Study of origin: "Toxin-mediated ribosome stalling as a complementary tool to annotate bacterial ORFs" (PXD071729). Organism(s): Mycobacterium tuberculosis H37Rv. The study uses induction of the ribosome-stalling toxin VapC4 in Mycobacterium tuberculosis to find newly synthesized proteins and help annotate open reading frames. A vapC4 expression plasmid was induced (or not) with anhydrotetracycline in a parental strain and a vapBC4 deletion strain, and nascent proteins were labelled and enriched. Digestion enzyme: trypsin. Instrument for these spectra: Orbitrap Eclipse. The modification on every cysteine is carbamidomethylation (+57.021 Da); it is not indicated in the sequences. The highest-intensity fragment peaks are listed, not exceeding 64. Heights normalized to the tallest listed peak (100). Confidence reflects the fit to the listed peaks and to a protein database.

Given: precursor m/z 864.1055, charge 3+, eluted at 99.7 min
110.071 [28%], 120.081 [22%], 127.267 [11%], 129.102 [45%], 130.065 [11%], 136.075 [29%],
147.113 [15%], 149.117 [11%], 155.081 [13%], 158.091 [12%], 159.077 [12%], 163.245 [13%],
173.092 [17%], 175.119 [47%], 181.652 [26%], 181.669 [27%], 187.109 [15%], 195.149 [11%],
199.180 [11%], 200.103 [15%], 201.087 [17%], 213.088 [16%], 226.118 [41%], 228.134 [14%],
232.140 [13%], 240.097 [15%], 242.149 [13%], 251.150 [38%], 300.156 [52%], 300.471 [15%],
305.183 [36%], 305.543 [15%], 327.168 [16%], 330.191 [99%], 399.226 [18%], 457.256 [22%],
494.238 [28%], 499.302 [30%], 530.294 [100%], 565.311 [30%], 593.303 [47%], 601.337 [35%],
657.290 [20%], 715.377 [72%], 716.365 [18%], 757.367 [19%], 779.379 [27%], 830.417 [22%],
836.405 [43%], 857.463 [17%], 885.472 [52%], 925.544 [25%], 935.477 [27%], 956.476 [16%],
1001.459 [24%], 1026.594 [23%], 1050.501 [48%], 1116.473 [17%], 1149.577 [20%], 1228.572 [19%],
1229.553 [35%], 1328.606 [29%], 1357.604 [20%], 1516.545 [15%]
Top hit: HLQDVWGVDVSGAGGNIGIGGAPQTGK
Confidence in the match: confident
Alternative assignments: none in contention
Mods: none | Precursor mass error: +0.4 ppm | Intensity explained: 45% | Backbone bonds with an ion: 14 of 26 | Protein: ESX-1 secretion system protein EccCb1 (eccCb1, P9WNB1) | Location: 64-90 | Taxon: Mycobacterium tuberculosis | Measured neutral mass: 2589.295 Da | Residues the ladder does not order: H1-L2, Q3-D4, S11-I17, G18-I19, P23-Q24, T25-G26
Ion assignments:
y1	147.113
y3	305.183
y5	530.294
y6	601.337
y8	715.377
y10	885.472
b2	251.150
b4	494.238
b5	593.303
b6	779.379
b7	836.405
b8	935.477
b9	1050.501
b10	1149.577
y1-H2O	129.102
y2-NH3	187.109
a5	565.311
GAP internal	226.118
GIG internal	228.134
PQT internal	327.168
Imm-H	110.071